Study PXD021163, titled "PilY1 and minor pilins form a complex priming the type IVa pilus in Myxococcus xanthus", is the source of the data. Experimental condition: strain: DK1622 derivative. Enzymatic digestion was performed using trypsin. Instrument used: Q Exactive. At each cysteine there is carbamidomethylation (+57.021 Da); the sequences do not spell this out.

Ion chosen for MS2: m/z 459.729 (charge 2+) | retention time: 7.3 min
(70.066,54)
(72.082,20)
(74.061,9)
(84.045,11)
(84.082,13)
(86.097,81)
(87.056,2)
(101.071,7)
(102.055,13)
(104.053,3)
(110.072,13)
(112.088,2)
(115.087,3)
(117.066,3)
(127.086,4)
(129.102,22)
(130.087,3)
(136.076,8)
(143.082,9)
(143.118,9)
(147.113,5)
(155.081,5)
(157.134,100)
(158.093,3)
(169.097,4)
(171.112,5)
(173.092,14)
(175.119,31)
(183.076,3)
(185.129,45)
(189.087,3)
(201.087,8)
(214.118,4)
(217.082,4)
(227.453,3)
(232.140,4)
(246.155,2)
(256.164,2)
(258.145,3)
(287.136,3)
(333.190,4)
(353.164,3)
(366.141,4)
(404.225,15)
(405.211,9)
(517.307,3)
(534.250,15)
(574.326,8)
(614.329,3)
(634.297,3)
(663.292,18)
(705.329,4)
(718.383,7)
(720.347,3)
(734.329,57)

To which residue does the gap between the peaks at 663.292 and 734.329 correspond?
The two peaks differ by 71.037; this matches alanine (A), residue mass 71.037.

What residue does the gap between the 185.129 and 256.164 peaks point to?
Between the peaks lies a gap of 71.035, matching alanine (A), for which the residue mass is 71.037.

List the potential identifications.
ALAEETER (near certain)

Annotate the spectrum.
{"immonium T": 74.061, "immonium E-H2O": 84.045, "immonium L/I": 86.097, "immonium E": 102.055, "immonium R-NH3": 112.088, "a2": 157.134, "y1-NH3": 158.093, "y1": 175.119, "b2": 185.129, "b3": 256.164, "y2-NH3": 287.136, "y3": 405.211, "y4": 534.250, "y5": 663.292, "y6": 734.329}
Likely co-fragmented peptide: EAGSGLATGR (2+, m/z 459.74): b2 201.087, y2 232.140, y3 333.190, y4 404.225, y5 517.307, y6 574.326, y8 718.383